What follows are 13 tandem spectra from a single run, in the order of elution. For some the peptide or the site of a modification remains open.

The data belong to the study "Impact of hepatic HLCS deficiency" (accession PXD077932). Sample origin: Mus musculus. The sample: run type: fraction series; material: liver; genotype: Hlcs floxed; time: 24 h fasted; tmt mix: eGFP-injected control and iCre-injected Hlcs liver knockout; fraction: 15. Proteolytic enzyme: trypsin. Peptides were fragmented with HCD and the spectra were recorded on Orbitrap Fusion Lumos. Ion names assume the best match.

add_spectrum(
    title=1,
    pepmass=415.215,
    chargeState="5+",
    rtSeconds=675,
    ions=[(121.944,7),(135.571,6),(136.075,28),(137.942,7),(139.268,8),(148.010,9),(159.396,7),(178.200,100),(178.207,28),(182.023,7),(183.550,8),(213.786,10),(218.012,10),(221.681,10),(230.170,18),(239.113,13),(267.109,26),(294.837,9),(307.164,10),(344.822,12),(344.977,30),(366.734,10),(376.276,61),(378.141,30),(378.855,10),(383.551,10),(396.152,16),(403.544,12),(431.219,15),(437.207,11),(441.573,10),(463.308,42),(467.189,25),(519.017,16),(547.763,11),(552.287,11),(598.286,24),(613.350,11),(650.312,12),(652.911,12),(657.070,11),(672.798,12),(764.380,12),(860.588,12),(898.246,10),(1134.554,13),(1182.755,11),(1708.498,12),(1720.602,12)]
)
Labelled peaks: 376.28 (y1+), 463.31 (y2+), 378.14 (b3-H2O+), 267.11 (b2+), 467.19 (b4+), 598.29 (b11-H2O++), 230.17 (intact tag), 396.15 (b3+), 239.11 (a2+), 547.76 (b10-H2O++)
Ranked matches:
#1 HEEAPGHRPTTNPNASK[TMT6plex] | 90%
Intensity explained: 33%
Cleavages seen: 5 of 16

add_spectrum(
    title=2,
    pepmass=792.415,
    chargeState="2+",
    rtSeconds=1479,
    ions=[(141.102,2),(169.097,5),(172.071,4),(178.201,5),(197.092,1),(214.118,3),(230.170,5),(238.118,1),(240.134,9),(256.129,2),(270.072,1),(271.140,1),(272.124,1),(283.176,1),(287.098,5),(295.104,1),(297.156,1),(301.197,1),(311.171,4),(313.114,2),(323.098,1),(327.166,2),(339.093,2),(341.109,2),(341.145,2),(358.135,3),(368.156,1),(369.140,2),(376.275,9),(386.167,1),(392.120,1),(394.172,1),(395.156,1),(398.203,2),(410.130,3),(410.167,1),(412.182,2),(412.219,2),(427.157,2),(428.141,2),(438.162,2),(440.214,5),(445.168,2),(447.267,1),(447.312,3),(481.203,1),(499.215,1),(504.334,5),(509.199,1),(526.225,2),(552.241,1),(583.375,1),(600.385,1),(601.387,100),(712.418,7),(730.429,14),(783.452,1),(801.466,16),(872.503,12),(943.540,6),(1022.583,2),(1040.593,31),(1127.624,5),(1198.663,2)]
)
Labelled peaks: 601.39 (y4+), 1040.59 (y9+), 801.47 (y6+), 730.43 (y5+), 872.50 (y7+), 376.28 (y1+), 240.13 (internal PAA), 712.42 (y5-H2O+), 943.54 (y8+), 230.17 (intact tag), 169.10 (internal PA), 440.21 (internal PAAAE), 1127.62 (y10+), 287.10 (internal NGD), 504.33 (y3+), 311.17 (internal PAAA), 172.07 (internal NG), 214.12 (b2+), 447.31 (y2+), 358.14 (internal NGDA), 256.13 (internal ASP), 141.10 (internal PA-CO), 327.17 (internal ASPA), 369.14 (b4-NH3+), 1022.58 (y9-H2O+), 526.23 (b6-H2O+), 1198.66 (y11+), 238.12 (internal ASP-H2O), 386.17 (b4+), 197.09 (b2-NH3+), 583.38 (y4-H2O+), 272.12 (internal AAE), 783.45 (y6-H2O+), 368.16 (b4-H2O+), 271.14 (b3+)
Ranked matches:
#1 VNGDASPAAAEPGAK[TMT6plex] | 99%
Intensity explained: 85%
Cleavages seen: 13 of 14

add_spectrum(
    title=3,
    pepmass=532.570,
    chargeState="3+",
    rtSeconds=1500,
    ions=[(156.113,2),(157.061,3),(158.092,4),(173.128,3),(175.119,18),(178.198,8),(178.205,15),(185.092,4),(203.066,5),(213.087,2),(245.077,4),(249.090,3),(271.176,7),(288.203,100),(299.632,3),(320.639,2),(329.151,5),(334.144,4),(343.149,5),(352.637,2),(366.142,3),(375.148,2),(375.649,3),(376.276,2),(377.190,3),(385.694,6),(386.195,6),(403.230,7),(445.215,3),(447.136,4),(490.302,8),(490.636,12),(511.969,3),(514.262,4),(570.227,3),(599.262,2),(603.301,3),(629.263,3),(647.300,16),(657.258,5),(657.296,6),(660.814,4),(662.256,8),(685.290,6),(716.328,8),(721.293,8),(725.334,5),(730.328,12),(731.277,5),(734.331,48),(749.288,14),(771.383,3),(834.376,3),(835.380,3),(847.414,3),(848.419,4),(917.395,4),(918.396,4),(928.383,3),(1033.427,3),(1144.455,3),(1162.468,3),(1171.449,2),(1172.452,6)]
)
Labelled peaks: 288.20 (y2+), 734.33 (y6+), 175.12 (y1+), 647.30 (y5+), 749.29 (b6+), 716.33 (y6-H2O+), 662.26 (b5+), 721.29 (a6+), 271.18 (y2-NH3+), 403.23 (y3+), 685.29 (b6-CH4SO+), 731.28 (b6-H2O+), 203.07 (internal SD), 514.26 (y4-H2O+), 245.08 (internal ED), 158.09 (y1-NH3+), 447.14 (internal SDED), 366.14 (b6-H2O++), 249.09 (a2+), 847.41 (y7+), 213.09 (b2-CH4SO+), 375.15 (b6++)
Ranked matches:
#1 M[Oxidation]EDRNSLSDEDLR | 99%
Intensity explained: 61%
Cleavages seen: 7 of 12

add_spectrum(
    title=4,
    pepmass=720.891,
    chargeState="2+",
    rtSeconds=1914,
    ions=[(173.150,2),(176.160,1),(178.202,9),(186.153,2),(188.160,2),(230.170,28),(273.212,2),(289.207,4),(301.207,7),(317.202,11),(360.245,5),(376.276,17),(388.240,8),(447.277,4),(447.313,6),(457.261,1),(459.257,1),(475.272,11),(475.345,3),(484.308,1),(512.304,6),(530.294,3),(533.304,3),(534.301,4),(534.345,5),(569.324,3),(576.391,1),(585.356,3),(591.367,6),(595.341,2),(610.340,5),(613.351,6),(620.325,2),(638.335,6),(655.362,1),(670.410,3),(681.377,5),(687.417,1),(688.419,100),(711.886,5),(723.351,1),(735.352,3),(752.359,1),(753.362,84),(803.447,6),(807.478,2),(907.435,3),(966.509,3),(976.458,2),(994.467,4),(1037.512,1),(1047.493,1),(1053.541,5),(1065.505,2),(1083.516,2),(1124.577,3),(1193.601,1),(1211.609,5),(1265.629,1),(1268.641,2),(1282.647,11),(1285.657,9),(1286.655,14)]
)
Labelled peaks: 688.42 (y5+), 753.36 (b5+), 230.17 (intact tag), 376.28 (y1+), 475.27 (b3+), 317.20 (b1+), 388.24 (b2+), 638.34 (b4+), 803.45 (y6+), 447.31 (y2+), 591.37 (y4+), 610.34 (a4+), 534.35 (y3+), 1053.54 (y8+), 360.25 (a2+), 711.89 (precursor-H2O++), 447.28 (a3+), 994.47 (b8+), 289.21 (a1+), 1124.58 (y9+), 735.35 (b5-H2O+), 670.41 (y5-H2O+), 907.44 (b7+), 966.51 (y7+), 620.33 (b4-H2O+), 1065.51 (b9+), 976.46 (b8-H2O+), 457.26 (b3-H2O+), 1047.49 (b9-H2O+), 1037.51 (a9+)
Ranked matches:
#1 [TMT6plex]-SASYDPGSAK[TMT6plex] | 99%
Intensity explained: 74%
Cleavages seen: 9 of 9

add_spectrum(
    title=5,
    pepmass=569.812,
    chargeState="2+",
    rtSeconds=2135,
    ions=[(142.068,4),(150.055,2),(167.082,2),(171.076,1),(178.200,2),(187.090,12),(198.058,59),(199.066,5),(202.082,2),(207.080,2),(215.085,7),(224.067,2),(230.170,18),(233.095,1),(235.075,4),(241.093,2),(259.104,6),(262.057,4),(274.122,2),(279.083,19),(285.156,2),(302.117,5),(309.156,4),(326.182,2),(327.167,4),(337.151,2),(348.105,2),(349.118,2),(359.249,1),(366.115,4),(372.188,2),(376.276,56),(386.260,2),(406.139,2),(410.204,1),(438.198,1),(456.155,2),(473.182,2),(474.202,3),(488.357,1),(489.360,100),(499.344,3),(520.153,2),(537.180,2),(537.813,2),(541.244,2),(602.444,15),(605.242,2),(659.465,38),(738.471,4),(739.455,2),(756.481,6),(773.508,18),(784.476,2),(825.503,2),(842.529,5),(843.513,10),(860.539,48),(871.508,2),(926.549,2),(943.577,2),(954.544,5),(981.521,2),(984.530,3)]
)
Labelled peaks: 489.36 (y2+), 376.28 (y1+), 860.54 (y6+), 659.47 (y4+), 279.08 (b2+), 773.51 (y5+), 230.17 (intact tag), 602.44 (y3+), 843.51 (y6-NH3+), 215.09 (b2-CH4SO+), 259.10 (internal SNG), 756.48 (y5-NH3+), 302.12 (b3-CH4SO+), 842.53 (y6-H2O+), 235.08 (internal M[Oxidation]S), 366.12 (b3+), 406.14 (internal M[Oxidation]SNG), 202.08 (internal SN), 285.16 (internal NGI), 348.11 (b3-H2O+), 537.81 (precursor-CH4SO++), 537.18 (b5+), 473.18 (b5-CH4SO+), 241.09 (internal SNG-H2O), 943.58 (y7-CH4SO+), 520.15 (b5-NH3+), 372.19 (internal SNGI), 207.08 (internal M[Oxidation]S-CO), 349.12 (internal M[Oxidation]SN), 359.25 (y1-NH3+)
Ranked matches:
#1 MM[Oxidation]SNGILK[TMT6plex] | 75%
#2 M[Oxidation]MSNGILK[TMT6plex] | 20%
Positional isomers that this scan does not fully resolve.

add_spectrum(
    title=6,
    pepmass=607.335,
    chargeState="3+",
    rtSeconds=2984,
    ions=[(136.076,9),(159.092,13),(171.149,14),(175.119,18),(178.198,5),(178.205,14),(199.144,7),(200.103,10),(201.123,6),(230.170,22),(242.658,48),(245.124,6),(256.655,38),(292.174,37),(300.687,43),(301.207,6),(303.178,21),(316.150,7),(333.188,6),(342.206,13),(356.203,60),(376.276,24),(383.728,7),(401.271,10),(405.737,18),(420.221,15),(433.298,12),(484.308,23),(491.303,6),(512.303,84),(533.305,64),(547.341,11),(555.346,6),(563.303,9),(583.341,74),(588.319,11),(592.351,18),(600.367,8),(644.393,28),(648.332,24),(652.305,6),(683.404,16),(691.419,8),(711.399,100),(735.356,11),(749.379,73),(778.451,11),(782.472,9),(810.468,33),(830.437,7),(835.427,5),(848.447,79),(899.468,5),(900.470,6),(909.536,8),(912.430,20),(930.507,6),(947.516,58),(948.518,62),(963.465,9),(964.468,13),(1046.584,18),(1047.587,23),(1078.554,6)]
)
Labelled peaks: 644.39 (y4+), 376.28 (y1+), 230.17 (intact tag), 964.47 (b6+ isotope), 433.30 (y2+), 547.34 (y3+), 588.32 (b3+), 735.36 (b4+), 963.47 (b6+), 900.47 (b6-CH4SO+ isotope), 899.47 (b6-CH4SO+)
Ranked matches:
#1 [TMT6plex]-QTEM[Oxidation]VELVPNGK[TMT6plex] at M+1 | 40%
#2 [TMT6plex]-QTEM[Oxidation]VELVPN[Deamidated]GK[TMT6plex] | 5%
#3 none of these | 55%
Deamidation and a 13C precursor both add about 1 Da.

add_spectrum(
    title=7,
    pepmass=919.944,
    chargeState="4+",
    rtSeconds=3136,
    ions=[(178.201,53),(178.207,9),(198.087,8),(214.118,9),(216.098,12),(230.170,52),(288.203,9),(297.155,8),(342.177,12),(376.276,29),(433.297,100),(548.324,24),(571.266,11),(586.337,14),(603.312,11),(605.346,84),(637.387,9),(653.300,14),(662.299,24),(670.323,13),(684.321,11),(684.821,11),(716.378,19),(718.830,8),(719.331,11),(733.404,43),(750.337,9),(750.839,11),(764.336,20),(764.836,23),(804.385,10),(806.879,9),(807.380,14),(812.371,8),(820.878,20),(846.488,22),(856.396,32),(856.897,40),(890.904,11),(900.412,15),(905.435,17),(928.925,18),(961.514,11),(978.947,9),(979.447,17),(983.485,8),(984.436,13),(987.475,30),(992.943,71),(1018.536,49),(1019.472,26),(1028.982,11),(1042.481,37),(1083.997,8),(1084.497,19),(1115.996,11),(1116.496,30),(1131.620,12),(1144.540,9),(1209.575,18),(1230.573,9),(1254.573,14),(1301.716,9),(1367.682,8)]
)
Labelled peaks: 433.30 (y2+), 605.35 (y4+), 992.94 (b16++), 230.17 (intact tag), 1018.54 (y8+), 733.40 (y5+), 856.90 (b13++ isotope), 856.40 (b13++), 1116.50 (b18++ isotope), 376.28 (y1+), 548.32 (y3+), 662.30 (b16+++), 764.84 (b11++ isotope), 846.49 (y6+), 820.88 (b12++), 764.34 (b11++), 716.38 (y5-NH3+), 905.44 (b6+), 984.44 (b16-NH3++), 216.10 (internal NT), 1131.62 (y9+), 961.51 (y7+), 890.90 (b14-H2O++), 684.82 (b10++ isotope), 571.27 (b13+++), 684.32 (b10++), 1116.00 (b18++), 603.31 (b3+), 804.39 (b5+), 214.12 (internal NV), 1230.57 (b9+), 198.09 (internal NT-H2O), 812.37 (b12-NH3++)
Ranked matches:
#1 [TMT6plex]-C[Carbamidomethyl]NVSNTHTSHC[Carbamidomethyl]LASGEVM[Oxidation]VNTLGDLQGN[Deamidated]GK[TMT6plex] at M+1 | 90%
Intensity explained: 65%
Cleavages seen: 19 of 29

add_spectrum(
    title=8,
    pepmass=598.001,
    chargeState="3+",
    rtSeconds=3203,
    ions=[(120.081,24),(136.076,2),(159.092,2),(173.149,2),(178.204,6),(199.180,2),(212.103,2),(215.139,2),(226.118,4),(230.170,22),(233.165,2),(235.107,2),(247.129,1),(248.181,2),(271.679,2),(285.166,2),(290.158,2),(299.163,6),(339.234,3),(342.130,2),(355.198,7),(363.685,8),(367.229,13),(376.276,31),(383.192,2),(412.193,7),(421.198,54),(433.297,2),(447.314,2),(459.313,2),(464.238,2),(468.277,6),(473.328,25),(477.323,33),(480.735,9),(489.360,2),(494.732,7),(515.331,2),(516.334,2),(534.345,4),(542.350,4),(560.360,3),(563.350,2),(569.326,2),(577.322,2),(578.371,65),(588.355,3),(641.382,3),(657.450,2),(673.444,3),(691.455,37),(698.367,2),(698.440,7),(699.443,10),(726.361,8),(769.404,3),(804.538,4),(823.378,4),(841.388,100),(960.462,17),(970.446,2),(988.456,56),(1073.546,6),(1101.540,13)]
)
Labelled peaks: 841.39 (b5+), 578.37 (y3+), 988.46 (b6+), 421.20 (b5++), 691.46 (y4+), 477.32 (y2+), 376.28 (y1+), 120.08 (Imm-F), 230.17 (intact tag), 960.46 (a6+), 367.23 (b1+), 1101.54 (b7+), 726.36 (b4+), 363.69 (b4++), 494.73 (b6++), 412.19 (b5-H2O++), 299.16 (b3++), 468.28 (b2+), 1073.55 (a7+), 804.54 (y5+), 823.38 (b5-H2O+), 339.23 (a1+), 560.36 (y3-H2O+), 673.44 (y4-H2O+), 290.16 (b3-H2O++), 459.31 (y2-H2O+), 698.37 (a4+), 970.45 (b6-H2O+), 215.14 (internal IT), 569.33 (a3+)
Ranked matches:
#1 [TMT6plex]-HTEEDFIITTK[TMT6plex] | 99%
Intensity explained: 82%
Cleavages seen: 10 of 10

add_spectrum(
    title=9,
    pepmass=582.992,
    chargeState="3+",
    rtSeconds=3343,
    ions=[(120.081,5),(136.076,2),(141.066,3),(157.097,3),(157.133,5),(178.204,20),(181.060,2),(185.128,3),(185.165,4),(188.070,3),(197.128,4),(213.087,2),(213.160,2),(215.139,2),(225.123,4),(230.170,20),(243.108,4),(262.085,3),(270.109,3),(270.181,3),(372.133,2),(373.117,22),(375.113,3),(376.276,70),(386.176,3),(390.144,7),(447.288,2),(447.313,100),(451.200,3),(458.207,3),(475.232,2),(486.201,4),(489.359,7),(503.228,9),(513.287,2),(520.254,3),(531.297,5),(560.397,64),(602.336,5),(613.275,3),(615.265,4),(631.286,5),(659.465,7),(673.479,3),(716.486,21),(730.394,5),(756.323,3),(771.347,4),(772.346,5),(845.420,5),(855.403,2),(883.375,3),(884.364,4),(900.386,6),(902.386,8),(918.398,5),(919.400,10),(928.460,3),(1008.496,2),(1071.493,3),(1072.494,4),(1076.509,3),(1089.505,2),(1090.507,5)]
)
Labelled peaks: 447.31 (y2+), 376.28 (y1+), 560.40 (y3+), 373.12 (b3-NH3+), 716.49 (y5+), 230.17 (intact tag), 503.23 (b4+), 390.14 (b3+), 659.47 (y4+), 900.39 (b8-H2O+), 631.29 (b5+), 918.40 (b8+), 157.13 (internal LA-CO), 243.11 (b2+), 771.35 (b7-H2O+), 486.20 (b4-NH3+), 185.17 (internal VL-CO), 270.18 (internal IGV), 157.10 (internal GV), 262.09 (internal NM[Oxidation]), 613.28 (b5-H2O+), 185.13 (internal LA), 372.13 (b3-H2O+), 213.16 (internal VL), 475.23 (a4+)
Ranked matches:
#1 QNM[Oxidation]LQGTEIGVLAK[TMT6plex] | 99%
Intensity explained: 70%
Cleavages seen: 10 of 13

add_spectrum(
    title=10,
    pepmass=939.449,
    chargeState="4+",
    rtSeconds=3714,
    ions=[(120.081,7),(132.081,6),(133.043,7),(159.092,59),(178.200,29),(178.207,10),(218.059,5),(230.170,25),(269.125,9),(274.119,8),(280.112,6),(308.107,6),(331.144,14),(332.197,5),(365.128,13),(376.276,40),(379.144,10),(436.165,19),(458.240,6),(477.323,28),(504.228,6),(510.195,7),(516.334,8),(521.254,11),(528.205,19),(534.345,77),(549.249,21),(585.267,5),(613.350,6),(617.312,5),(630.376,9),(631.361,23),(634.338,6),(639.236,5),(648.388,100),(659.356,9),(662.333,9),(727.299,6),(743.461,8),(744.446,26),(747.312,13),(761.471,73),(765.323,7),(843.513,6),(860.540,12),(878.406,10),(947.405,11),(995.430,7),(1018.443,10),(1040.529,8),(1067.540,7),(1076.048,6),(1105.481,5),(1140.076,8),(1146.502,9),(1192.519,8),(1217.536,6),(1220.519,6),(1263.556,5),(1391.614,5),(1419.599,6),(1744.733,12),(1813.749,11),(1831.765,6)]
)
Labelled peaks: 648.39 (y4+), 534.35 (y3+), 761.47 (y5+), 159.09 (Imm-W), 376.28 (y1+), 477.32 (y2+), 744.45 (y5-NH3+), 230.17 (intact tag), 631.36 (y4-NH3+), 549.25 (b5+), 436.17 (internal GC[Carbamidomethyl]FA), 528.21 (internal PGNGSD), 331.14 (b3+), 365.13 (internal GC[Carbamidomethyl]F), 860.54 (y6+), 521.25 (a5+), 379.14 (internal C[Carbamidomethyl]FA), 878.41 (b8+), 662.33 (b6+), 269.13 (internal PGN), 630.38 (y4-H2O+), 743.46 (y5-H2O+), 1140.08 (y20++), 274.12 (internal SW), 1040.53 (y17++), 516.33 (y3-H2O+), 120.08 (Imm-F), 133.04 (Imm-C(cam)), 1067.54 (y18-NH3++), 843.51 (y6-NH3+), 308.11 (internal C[Carbamidomethyl]F), 1076.05 (y18++), 280.11 (internal C[Carbamidomethyl]F-CO), 634.34 (a6+), 218.06 (internal GC[Carbamidomethyl]), 332.20 (internal FAL)
Ranked matches:
#1 IGC[Carbamidomethyl]FALSEPGNGSDAGAASTTAREEGDSWVLNGTK[TMT6plex] | 90%
Intensity explained: 76%
Cleavages seen: 13 of 34

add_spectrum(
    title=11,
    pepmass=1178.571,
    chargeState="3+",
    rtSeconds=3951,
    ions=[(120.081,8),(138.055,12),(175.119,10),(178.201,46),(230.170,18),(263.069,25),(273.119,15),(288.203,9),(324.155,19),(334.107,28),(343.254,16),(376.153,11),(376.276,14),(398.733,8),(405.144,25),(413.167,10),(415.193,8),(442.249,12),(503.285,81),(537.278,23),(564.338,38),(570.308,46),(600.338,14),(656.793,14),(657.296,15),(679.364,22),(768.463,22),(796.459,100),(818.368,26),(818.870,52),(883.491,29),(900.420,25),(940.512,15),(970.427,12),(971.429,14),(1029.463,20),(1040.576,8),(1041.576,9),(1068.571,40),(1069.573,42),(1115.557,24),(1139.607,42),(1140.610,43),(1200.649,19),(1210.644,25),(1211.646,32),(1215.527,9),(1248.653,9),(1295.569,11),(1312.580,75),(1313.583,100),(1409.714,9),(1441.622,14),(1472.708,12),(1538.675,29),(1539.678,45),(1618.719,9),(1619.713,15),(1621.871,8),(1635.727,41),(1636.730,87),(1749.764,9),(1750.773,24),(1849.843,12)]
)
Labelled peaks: 796.46 (b5+), 1313.58 (y11+ isotope), 1636.73 (y14+ isotope), 503.29 (b2+), 1312.58 (y11+), 818.87 (y14++ isotope), 1539.68 (y13+ isotope), 1140.61 (b9+ isotope), 1139.61 (b9+), 1069.57 (b8+ isotope), 1635.73 (y14+), 1068.57 (b8+), 1211.65 (b10+ isotope), 883.49 (b6+), 1538.68 (y13+), 334.11 (internal AM[Oxidation]D), 818.37 (y14++), 263.07 (internal M[Oxidation]D), 1210.64 (b10+), 405.14 (internal AAM[Oxidation]D), 900.42 (y7+), 1750.77 (y15+ isotope), 537.28 (y4+), 768.46 (a5+), 1029.46 (y8+), 324.16 (internal PPE), 230.17 (intact tag), 343.25 (b1+), 273.12 (internal SGQ), 657.30 (y11++ isotope), 940.51 (b7+), 656.79 (y11++), 1441.62 (y12+), 600.34 (b3+), 1472.71 (b12+), 376.15 (internal M[Oxidation]DI), 413.17 (internal EPGE), 175.12 (y1+), 1749.76 (y15+), 1215.53 (y10+), 1041.58 (a8+ isotope), 1040.58 (a8+), 120.08 (Imm-F)
Ranked matches:
#1 [TMT6plex]-LC[Carbamidomethyl]PPVSGQAAM[Oxidation]DIVVNPPEPGEESFEQFSR at M+1 | 98%
Intensity explained: 79%
Cleavages seen: 20 of 29

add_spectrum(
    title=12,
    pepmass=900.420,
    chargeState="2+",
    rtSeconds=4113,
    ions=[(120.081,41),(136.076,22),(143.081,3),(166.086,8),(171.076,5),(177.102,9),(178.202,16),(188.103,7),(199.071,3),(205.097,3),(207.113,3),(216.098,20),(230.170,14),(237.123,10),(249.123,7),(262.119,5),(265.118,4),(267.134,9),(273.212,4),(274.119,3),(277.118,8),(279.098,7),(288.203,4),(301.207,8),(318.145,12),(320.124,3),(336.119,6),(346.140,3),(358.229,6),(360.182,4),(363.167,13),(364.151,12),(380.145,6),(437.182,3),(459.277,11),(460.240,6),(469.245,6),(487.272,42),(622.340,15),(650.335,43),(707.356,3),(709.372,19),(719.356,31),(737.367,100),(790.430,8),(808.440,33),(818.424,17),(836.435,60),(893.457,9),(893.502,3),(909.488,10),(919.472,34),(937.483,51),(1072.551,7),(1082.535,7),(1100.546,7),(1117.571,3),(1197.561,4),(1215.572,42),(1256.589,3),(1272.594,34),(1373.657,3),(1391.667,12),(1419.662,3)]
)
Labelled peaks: 737.37 (b5+), 836.44 (b6+), 937.48 (b7+), 650.34 (b4+), 487.27 (b3+), 1215.57 (b9+), 120.08 (Imm-F), 919.47 (b7-H2O+), 1272.59 (b10+), 808.44 (a6+), 719.36 (b5-H2O+), 136.08 (Imm-Y), 216.10 (internal NT), 709.37 (a5+), 818.42 (b6-H2O+), 622.34 (a4+), 230.17 (intact tag), 363.17 (y3-H2O+), 364.15 (y3-NH3+), 1391.67 (a11+), 459.28 (a3+), 909.49 (a7+), 237.12 (internal TY-CO), 177.10 (internal GF-CO), 267.13 (y2+), 166.09 (y1+), 301.21 (b1+), 188.10 (internal NT-CO), 1100.55 (b8+), 1072.55 (a8+), 1082.54 (b8-H2O+), 249.12 (y2-H2O+), 279.10 (internal YD), 336.12 (internal YDG), 380.15 (internal EYS), 358.23 (b2+), 262.12 (internal FN), 265.12 (internal TY), 273.21 (a1+), 1197.56 (b9-H2O+), 1419.66 (b11+), 205.10 (internal GF), 320.12 (internal DGF)
Ranked matches:
#1 [TMT6plex]-AGEYSVTYDGFNTF | 99%
Intensity explained: 88%
Cleavages seen: 13 of 13

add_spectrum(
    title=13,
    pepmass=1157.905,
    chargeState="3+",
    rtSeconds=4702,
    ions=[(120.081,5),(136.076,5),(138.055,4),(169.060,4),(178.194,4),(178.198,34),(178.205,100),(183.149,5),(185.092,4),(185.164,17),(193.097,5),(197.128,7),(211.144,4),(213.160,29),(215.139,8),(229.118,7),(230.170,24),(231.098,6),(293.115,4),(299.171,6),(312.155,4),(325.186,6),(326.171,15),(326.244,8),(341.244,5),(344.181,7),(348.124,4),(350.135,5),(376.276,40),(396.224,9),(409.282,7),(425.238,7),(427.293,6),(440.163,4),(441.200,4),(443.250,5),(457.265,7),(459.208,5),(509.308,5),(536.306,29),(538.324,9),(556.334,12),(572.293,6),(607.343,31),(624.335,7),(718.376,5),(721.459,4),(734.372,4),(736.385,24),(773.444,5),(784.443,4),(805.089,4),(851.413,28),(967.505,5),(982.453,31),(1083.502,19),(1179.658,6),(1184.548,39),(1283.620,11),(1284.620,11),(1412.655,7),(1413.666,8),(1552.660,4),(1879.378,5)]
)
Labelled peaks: 376.28 (y1+), 1184.55 (y8+), 607.34 (y3+), 982.45 (y6+), 536.31 (y2+), 851.41 (y5+), 230.17 (intact tag), 736.39 (y4+), 1083.50 (y7+), 326.17 (internal IDP), 1284.62 (y9+ isotope), 1283.62 (y9+), 396.22 (internal PINA), 1413.67 (y10+ isotope), 1412.66 (y10+), 344.18 (internal TEI), 325.19 (internal PIN), 299.17 (internal INA), 509.31 (internal PINAL), 459.21 (internal TEID), 718.38 (y4-H2O+), 350.14 (internal EGY), 136.08 (Imm-Y), 348.12 (internal TMD)
Ranked matches:
#1 [TMT6plex]-ITEIDPINALQAAMEGYEVTTMDEAC[Carbamidomethyl]K[TMT6plex] | 90%
Intensity explained: 50%
Cleavages seen: 10 of 26